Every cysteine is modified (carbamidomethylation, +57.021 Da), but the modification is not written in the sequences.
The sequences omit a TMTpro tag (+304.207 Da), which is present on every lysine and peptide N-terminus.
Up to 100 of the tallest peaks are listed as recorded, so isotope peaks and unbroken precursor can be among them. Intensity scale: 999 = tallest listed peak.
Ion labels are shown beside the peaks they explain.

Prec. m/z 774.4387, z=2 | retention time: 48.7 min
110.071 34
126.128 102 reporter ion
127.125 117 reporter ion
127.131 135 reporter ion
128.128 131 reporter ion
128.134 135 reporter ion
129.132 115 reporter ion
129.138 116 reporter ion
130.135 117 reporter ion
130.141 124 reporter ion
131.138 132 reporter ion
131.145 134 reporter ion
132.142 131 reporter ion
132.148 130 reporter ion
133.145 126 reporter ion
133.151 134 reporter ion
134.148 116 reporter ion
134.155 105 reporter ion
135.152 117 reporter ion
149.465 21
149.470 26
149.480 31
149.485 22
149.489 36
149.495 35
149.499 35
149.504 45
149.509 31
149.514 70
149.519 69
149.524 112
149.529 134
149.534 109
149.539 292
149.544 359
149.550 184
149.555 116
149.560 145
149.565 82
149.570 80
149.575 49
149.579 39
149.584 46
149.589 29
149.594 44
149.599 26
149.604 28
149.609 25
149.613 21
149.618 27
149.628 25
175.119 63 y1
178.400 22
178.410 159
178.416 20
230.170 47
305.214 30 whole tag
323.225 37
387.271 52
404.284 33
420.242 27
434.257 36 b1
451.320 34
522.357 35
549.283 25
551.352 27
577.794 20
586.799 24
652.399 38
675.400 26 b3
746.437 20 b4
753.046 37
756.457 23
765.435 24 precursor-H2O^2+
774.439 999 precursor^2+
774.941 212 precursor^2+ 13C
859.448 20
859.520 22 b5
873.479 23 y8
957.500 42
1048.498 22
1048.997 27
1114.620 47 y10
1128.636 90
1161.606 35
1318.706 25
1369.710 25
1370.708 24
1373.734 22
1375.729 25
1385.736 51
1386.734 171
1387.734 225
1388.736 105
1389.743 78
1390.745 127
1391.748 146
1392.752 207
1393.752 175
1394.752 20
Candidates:
1) ELQALSEQLGR 0.90
PTMs: only the fixed ones
Theoretical neutral mass: 1546.8640 Da
Error: -0.7 ppm
Share of listed intensity explained: 44%
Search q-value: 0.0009
Taxon: Homo sapiens

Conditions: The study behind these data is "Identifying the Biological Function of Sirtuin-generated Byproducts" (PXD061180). Species sampled: Homo sapiens. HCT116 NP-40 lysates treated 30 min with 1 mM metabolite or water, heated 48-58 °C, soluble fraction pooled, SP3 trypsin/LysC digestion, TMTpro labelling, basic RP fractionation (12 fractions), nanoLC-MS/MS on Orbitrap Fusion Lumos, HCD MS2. The sample: strain: HCT116; material: cell lysate; extract: soluble fraction after 48-58 °C heat gradient; multiplexed treatments: water control, O-acetyl-ADP-ribose, ADP-ribose, nicotinamide, NAD, AMP (1 mM each). The peptides result from digestion with trypsin. MS instrument: Orbitrap Fusion Lumos | fragmentation: HCD.